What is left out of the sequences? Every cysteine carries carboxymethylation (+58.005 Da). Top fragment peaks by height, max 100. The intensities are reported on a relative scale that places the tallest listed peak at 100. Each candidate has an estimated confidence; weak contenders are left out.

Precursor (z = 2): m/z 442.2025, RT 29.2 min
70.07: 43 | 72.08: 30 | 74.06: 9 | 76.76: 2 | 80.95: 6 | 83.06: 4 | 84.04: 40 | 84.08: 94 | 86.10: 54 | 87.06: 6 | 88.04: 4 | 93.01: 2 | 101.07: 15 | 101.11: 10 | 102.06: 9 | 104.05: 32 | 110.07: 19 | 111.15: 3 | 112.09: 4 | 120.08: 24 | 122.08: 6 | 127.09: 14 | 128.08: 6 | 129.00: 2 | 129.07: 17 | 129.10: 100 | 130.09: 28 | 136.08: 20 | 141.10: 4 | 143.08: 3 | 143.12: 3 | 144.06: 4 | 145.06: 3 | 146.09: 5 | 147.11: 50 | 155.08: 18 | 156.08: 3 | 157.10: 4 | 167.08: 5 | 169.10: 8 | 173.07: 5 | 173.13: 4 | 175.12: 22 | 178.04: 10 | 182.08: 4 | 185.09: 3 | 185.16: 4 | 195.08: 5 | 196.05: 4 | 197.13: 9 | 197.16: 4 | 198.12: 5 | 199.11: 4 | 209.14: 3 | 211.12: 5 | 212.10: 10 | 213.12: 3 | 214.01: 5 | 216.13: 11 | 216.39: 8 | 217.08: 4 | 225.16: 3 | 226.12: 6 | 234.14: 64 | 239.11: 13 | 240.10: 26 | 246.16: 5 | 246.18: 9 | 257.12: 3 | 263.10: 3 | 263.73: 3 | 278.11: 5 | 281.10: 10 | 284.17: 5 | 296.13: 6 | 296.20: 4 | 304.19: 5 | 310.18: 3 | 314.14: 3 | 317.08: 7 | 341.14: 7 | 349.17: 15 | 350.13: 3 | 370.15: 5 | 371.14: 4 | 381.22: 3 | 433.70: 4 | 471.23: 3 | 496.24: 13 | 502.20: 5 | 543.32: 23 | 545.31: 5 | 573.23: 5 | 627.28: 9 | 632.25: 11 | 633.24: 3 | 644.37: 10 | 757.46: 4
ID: QQMFDSK
Est. probability: 0.99
Runners-up: nothing close
Share of listed intensity explained: 50%
Bond coverage: 5 of 6
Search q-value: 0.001
Specificity: one end was not made by the enzyme
Assignments: 84.04 is Imm-Q-NH3 | 84.08 is Imm-K-NH3 | 88.04 is Imm-D | 101.07 is a1 | 101.11 is Imm-K | 104.05 is Imm-M | 120.08 is Imm-F | 129.10 is y1-H2O | 130.09 is y1-NH3 | 147.11 is y1 | 216.13 is y2-H2O | 234.14 is y2 | 239.11 is b2-H2O | 240.10 is b2-NH3 | 257.12 is b2 | 314.14 is y5++ | 349.17 is y3 | 370.15 is b3-H2O | 371.14 is b3-NH3 | 496.24 is y4 | 627.28 is y5 | 632.25 is b5-H2O

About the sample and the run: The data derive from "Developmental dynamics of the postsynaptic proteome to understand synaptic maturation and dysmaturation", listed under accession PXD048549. The study's record names Callithrix jacchus and Mus musculus. Experimental condition: health: normal; time: adult; extract: postsynaptic density fraction. The proteins underwent trypsin digestion. Fragmentation by HCD; spectra measured on Q Exactive HF-X.